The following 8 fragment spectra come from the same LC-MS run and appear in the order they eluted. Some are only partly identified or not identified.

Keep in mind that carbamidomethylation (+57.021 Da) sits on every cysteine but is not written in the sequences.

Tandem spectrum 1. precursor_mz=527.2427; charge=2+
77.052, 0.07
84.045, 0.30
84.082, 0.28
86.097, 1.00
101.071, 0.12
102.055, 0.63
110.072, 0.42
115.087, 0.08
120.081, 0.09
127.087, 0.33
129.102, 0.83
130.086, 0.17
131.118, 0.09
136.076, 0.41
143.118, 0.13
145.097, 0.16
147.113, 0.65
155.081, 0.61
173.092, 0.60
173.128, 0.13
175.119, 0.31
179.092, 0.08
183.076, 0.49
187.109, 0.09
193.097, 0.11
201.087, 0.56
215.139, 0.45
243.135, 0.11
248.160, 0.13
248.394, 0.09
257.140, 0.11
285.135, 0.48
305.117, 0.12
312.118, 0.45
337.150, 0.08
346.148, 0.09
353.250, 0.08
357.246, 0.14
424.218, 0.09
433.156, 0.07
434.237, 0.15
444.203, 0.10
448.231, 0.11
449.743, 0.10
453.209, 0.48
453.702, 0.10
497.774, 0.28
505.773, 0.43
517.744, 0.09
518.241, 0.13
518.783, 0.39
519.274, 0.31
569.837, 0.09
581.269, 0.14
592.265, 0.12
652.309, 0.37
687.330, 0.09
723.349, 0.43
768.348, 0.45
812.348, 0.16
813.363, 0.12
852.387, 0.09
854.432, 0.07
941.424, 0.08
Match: EAEAAM(+15.99)WTK isolated at M+1, 99%
Elemental formula: C45H69N11O16S
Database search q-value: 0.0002
Order taken from the database: E1-A2
Assigned peaks:
E-18 immonium 84.05
K-17 immonium 84.08
a1 102.06
y1-18 129.10
y1-17 130.09
y1 147.11
a2 173.09
b2-18 183.08
b2 201.09
y2 248.16
b3-18 312.12
y3 434.24
y8-18^2 453.21
y8-17^2 453.70
y4 581.27
y5 652.31
y6 723.35
y7 852.39

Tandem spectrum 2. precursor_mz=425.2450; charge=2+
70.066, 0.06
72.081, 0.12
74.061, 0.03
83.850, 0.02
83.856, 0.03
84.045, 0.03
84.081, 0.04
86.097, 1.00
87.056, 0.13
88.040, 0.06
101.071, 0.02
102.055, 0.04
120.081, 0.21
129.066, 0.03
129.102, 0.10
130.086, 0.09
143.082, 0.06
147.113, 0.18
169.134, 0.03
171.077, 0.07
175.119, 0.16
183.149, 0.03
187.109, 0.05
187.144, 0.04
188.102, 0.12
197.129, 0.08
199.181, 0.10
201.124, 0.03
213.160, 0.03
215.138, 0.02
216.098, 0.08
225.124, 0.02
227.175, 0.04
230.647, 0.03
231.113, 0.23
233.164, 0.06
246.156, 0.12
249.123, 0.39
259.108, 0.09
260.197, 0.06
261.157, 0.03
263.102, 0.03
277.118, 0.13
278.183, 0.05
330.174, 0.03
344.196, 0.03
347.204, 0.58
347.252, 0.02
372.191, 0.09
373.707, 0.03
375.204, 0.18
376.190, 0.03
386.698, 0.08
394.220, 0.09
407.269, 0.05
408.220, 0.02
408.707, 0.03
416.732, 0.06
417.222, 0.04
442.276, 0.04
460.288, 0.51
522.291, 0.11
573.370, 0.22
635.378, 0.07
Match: VPLMFGGK isolated at M+1, 45%; SGLGGAFLK, 10%
Assigned peaks, assuming the first:
P immonium 70.07
V immonium 72.08
K-17 immonium 84.08
L/I immonium 86.10
F immonium 120.08
y1-18 129.10
y1-17 130.09
y1 147.11
a2 169.13
y2-17 187.11
b2 197.13
y3 261.16
y7^2 375.20
y4 408.22

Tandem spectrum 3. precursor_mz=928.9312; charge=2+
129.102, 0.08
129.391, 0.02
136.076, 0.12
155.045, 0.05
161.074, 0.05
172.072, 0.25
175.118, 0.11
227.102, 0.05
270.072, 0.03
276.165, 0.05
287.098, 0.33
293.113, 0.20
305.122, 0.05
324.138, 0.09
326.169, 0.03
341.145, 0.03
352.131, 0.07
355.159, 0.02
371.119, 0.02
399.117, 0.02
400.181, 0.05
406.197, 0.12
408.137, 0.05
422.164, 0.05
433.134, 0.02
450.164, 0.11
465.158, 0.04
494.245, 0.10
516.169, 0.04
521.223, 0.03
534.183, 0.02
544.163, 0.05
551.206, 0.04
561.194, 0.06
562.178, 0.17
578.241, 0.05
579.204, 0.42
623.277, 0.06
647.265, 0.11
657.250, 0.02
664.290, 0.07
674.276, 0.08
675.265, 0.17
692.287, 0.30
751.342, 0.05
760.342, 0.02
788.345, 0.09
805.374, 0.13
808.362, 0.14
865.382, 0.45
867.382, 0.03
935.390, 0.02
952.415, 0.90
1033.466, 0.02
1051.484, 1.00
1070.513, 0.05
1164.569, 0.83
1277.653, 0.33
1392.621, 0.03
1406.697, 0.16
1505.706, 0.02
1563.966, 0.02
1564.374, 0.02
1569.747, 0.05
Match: NGDYEIIVSGGQESMTR isolated at M+1, 99%
Elemental formula: C76H122N22O30S
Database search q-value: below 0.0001
Order taken from the database: N1-G2, E13-M15
Assigned peaks:
Y immonium 136.08
b2-17 155.05
b2 172.07
y1 175.12
b3-17 270.07
y2 276.17
b3 287.10
internal YE 293.11
internal YEI 406.20
internal DYE 408.14
a4 422.16
b4-17 433.13
b4 450.16
internal DYEI 521.22
a5 551.21
b5-18 561.19
b5-17 562.18
b5 579.20
y5 623.28
a6 664.29
b6-18 674.28
b6-17 675.27
b6 692.29
y6 751.34
b7-17 788.35
b7 805.37
y7 808.36
y8 865.38
y9-17 935.39
y9 952.42
y10-18 1033.47
y10 1051.48
y11 1164.57
y12 1277.65
y13 1406.70
y14 1569.75

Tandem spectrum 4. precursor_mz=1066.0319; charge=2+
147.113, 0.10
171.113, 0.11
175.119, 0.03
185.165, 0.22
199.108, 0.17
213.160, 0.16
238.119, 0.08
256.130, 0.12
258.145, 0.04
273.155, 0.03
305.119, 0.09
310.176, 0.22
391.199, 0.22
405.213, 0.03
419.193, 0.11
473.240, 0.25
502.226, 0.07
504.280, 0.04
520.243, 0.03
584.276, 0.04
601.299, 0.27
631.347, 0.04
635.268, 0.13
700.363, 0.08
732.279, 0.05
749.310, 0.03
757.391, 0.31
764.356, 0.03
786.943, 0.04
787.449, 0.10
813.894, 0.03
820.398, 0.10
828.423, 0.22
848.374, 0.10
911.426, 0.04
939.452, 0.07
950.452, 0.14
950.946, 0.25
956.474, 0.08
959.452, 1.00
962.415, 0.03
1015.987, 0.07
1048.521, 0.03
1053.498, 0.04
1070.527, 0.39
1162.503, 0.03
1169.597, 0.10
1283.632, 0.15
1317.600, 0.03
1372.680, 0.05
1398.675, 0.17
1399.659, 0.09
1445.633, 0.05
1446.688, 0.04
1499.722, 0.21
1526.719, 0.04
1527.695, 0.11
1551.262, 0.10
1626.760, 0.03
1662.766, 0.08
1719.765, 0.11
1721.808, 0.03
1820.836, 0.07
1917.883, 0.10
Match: VLPTGYTDNVNQAGVQYYK isolated at M+1, 99%
Elemental formula: C96H144N24O31
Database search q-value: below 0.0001
Order taken from the database: none
Assigned peaks:
y1 147.11
internal PT-28 171.11
a2 185.17
internal PT 199.11
b2 213.16
internal PTG-18 238.12
internal PTG 256.13
y2 310.18
internal VQY 391.20
internal PTGY 419.19
y3 473.24
internal PTGYT 520.24
y4-17 584.28
y4 601.30
b6 631.35
internal PTGYTD 635.27
y5 700.36
y6 757.39
y7 828.42
y8-17 939.45
y17-18^2 950.45
y17-17^2 950.95
y8 956.47
y17^2 959.45
y18^2 1015.99
y9-17 1053.50
y9 1070.53
y10 1169.60
y11 1283.63
y12 1398.68
y13 1499.72
y14 1662.77
y15 1719.77
y16 1820.84
y17 1917.88

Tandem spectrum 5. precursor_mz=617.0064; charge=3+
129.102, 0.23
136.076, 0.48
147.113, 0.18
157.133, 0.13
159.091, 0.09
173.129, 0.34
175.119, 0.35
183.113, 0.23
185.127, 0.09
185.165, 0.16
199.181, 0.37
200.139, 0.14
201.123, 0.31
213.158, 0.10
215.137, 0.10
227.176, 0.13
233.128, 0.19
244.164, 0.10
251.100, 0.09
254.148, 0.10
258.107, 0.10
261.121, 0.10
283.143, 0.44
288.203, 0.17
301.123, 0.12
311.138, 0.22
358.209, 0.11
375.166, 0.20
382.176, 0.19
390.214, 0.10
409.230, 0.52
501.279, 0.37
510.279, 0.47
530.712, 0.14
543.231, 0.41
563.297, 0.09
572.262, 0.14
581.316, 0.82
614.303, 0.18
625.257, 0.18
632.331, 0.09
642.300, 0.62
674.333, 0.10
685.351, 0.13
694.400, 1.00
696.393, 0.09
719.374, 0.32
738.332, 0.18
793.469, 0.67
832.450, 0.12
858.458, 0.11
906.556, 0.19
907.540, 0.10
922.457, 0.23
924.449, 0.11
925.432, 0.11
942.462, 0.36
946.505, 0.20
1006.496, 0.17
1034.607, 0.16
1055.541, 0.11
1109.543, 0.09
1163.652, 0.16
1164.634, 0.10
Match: LSAGENIEQIVLATPHR isolated at M+1, 99%
Elemental formula: C80H134N24O26
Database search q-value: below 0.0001
Order taken from the database: L1-S2, A3-N6, P15-H16
Assigned peaks:
internal LA-28 157.13
a2 173.13
y1 175.12
b2-18 183.11
internal LA 185.13
internal IV-28 185.17
b2 201.12
internal IV 213.16
a3 244.16
b3-18 254.15
internal EQ 258.11
y3 409.23
y4 510.28
b6 572.26
y5 581.32
b7 685.35
y6 694.40
y7 793.47
y8 906.56
b9-18 924.45
b9-17 925.43
b9 942.46
y9 1034.61
b10 1055.54
y10 1163.65

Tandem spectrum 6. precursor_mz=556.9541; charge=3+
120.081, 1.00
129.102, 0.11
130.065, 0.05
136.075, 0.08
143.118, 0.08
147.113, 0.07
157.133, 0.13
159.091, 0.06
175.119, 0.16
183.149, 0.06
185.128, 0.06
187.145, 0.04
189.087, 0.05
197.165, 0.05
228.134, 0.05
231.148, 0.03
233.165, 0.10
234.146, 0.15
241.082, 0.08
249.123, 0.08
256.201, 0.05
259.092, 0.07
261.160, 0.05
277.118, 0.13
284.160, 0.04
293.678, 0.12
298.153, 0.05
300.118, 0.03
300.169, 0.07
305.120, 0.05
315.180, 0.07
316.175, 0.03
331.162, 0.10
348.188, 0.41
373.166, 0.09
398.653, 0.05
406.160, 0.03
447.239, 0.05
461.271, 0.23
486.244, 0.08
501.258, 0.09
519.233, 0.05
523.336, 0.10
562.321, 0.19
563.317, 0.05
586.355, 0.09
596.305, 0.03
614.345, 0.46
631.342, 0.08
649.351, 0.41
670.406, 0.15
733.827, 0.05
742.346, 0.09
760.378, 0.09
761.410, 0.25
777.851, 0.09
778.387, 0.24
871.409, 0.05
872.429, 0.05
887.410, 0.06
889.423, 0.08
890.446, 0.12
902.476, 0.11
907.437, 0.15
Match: KWWLFEESTINSK isolated at M+1, 99%
Elemental formula: C79H114N18O22
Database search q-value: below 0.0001
Order taken from the database: K1-W2
Assigned peaks:
F immonium 120.08
y1-18 129.10
y1 147.11
W immonium 159.09
internal ST 189.09
internal IN 228.13
internal LF-28 233.17
y2 234.15
internal EE-18 241.08
internal FE-28 249.12
internal EE 259.09
internal LF 261.16
internal FE 277.12
b2-17 298.15
internal WL 300.17
b2 315.18
y6-18^2 316.18
y3-17 331.16
y3 348.19
internal WW 373.17
internal FEE 406.16
internal WLF 447.24
y4 461.27
b3 501.26
y9-17^2 519.23
y5 562.32
b4 614.35
y6-18 631.34
y6 649.35
y7-18 760.38
b5 761.41
y7 778.39
b6-18 872.43
y8-18 889.42
b6 890.45
y8 907.44

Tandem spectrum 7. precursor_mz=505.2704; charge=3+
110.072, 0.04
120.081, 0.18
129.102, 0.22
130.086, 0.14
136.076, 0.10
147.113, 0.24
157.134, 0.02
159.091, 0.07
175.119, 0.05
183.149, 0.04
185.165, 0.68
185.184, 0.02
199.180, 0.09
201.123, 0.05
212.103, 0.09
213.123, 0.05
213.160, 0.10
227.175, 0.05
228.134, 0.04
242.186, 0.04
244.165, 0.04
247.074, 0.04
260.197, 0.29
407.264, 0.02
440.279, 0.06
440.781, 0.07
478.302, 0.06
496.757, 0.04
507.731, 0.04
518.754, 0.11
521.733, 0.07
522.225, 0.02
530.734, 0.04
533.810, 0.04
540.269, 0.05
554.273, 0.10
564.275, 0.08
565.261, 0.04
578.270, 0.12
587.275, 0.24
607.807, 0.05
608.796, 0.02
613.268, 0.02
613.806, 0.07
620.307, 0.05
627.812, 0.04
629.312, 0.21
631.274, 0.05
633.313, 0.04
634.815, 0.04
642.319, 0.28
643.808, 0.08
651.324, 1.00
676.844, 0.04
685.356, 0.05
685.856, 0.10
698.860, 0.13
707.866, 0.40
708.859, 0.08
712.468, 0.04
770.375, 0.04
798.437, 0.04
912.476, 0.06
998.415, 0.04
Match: VISGNTVVIDAFIK + a calcium ion in place of two protons (+37.947 Da) (site open), 90%
Assigned peaks:
F immonium 120.08
y1-18 129.10
y1-17 130.09
y1 147.11
a2 185.17
internal IS 201.12
b2 213.16
y2-18 242.19
y2 260.20
y3 407.26
y4 478.30
y11^2 607.81
y5-18 613.27
y5 631.27
y12-18^2 642.32
y12^2 651.32
y13-18^2 698.86
y13^2 707.87

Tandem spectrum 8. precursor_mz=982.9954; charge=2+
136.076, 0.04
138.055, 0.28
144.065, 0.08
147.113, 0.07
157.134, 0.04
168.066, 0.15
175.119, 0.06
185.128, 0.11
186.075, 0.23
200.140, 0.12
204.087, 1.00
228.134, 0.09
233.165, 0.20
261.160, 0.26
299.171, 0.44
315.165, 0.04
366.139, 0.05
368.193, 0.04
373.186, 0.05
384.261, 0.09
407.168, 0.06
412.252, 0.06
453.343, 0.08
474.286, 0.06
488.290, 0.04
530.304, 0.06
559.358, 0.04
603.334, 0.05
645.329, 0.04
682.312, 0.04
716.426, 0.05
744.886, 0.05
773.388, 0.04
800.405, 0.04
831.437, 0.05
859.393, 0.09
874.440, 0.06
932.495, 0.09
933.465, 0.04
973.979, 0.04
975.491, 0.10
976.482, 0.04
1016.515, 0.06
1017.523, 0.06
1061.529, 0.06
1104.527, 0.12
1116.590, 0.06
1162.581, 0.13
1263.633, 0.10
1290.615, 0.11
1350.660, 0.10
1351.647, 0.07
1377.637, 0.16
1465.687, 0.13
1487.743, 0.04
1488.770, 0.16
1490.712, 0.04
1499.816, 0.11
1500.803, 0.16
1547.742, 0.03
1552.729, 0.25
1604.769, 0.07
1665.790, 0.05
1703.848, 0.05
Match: IANLSDSTTETDLEDLVK isolated at M+1, 99%
Elemental formula: C82H138N20O35
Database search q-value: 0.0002
Order taken from the database: I1-A2, D15-V17
Assigned peaks:
y1 147.11
a2 157.13
b2 185.13
b3 299.17
internal NLS 315.17
a4 384.26
b4 412.25
y4 474.29
y5 603.33
y6 716.43
y7 831.44
y8 932.50
p-17^2 973.98
y9 1061.53
y10 1162.58
y11 1263.63
y12 1350.66
y13 1465.69
y14 1552.73
y15 1665.79

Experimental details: The origin of the sample is Psylliodes chrysocephalus. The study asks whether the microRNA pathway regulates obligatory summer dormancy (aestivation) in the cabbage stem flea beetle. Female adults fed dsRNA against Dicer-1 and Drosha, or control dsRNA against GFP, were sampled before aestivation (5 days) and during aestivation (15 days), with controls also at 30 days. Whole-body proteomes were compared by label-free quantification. Sample details: material: whole body, adult females (pool of 4). The proteins had been digested by trypsin. Acquired on Q Exactive with HCD.